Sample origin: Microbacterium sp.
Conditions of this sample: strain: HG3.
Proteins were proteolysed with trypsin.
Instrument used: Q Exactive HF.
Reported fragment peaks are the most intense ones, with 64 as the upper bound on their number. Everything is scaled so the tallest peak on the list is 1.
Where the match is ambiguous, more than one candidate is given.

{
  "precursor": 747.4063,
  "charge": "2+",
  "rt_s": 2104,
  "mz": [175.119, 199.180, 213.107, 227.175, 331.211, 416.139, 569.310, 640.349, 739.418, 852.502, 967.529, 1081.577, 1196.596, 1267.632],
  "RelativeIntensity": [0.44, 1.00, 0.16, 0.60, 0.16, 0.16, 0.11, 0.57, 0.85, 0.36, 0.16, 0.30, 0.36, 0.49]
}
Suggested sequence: LLADNDIVATHGVR [0.99]
Chemical formula: C64H108N20O21 | Precursor error: -1.2 ppm | Share of listed intensity explained: 97% | Cleavages seen: 10 of 13 | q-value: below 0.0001 | Order taken from the database: T10-H11, G12-V13
Fragment assignments:
175.119  y1
199.180  a2
227.175  b2
331.211  y3
416.139  int. ADND
569.310  y5
640.349  y6
739.418  y7
852.502  y8
967.529  y9
1081.577  y10
1196.596  y11
1267.632  y12